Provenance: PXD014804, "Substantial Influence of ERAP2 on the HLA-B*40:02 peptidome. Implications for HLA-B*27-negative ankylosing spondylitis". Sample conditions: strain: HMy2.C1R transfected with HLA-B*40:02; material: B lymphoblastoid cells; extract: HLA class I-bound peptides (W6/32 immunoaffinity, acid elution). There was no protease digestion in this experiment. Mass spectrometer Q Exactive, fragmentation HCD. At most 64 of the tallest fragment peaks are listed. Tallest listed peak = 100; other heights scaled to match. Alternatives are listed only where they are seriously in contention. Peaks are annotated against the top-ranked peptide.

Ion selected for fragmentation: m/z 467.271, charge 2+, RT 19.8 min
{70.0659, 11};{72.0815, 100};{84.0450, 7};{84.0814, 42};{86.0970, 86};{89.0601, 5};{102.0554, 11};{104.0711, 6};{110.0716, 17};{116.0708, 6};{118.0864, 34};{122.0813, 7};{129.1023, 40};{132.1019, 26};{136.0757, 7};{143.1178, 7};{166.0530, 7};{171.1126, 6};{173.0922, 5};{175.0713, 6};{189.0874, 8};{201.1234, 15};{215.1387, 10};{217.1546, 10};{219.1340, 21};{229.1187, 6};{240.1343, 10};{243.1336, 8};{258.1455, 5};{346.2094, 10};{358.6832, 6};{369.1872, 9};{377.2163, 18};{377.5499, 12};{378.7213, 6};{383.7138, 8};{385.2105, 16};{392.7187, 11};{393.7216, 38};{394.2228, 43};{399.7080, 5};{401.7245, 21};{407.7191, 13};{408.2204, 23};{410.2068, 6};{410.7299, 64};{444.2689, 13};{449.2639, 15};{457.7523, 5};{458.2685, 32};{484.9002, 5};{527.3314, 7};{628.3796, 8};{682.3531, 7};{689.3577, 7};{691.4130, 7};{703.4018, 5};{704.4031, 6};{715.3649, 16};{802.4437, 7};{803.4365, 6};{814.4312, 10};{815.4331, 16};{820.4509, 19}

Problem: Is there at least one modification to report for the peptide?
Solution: No.

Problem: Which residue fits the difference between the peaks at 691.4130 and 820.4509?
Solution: Between the peaks lies a gap of 129.0379, matching glutamate (E), for which the residue mass is 129.0426.

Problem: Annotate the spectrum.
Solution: y1 132.1019, y2 219.1340, y6 691.4130, y6++ 346.2094, y7 820.4509, y7++ 410.7299, b2 243.1336, b4 527.3314, b5 628.3796, b7 802.4437, b7++ 401.7245, y2-H2O 201.1234, y7-NH3 803.4365, b7-H2O++ 392.7187, a2 215.1387, precursor-H2O++ 458.2685, immonium E-H2O 84.0450, immonium K-NH3 84.0814, immonium L/I 86.0970, immonium E 102.0554

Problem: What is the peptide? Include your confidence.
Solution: IERKTSSL 99%

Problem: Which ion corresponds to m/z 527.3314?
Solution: The signal at m/z 527.3314 is annotated b4: the first 4 residues (IERK), charge 1+.

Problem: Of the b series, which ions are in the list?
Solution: b2, b4, b5 and b7.